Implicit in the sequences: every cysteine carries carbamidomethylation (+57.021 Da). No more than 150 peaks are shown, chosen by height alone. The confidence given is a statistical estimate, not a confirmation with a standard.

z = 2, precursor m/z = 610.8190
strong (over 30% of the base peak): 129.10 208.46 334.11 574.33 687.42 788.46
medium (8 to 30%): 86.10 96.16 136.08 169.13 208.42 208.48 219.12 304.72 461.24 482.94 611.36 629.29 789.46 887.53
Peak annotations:
461.24  y4
574.33  y5
687.42  y6
788.46  y7
887.53  y8
334.11  b3
629.29  b6-H2O
86.10  immonium L/I
789.46  y7 isotope
Proposed sequence: GEM[Oxidation]VTILAQSR (confidence 99%)
Modifications: oxidation on M3
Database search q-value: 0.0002
From protein: Tight junction protein 2 (TJP2, Q9UDY2)
Residues: 581-591
Residues whose order the peaks leave open: G1-M3, A8-R11

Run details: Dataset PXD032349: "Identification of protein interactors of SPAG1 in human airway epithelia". Source species: Homo sapiens. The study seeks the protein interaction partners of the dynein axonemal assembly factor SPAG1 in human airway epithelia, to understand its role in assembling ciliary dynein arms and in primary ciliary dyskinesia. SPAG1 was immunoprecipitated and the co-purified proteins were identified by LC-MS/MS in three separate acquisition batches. The protease used was trypsin. The spectra come from Q Exactive HF, and fragmentation was by HCD.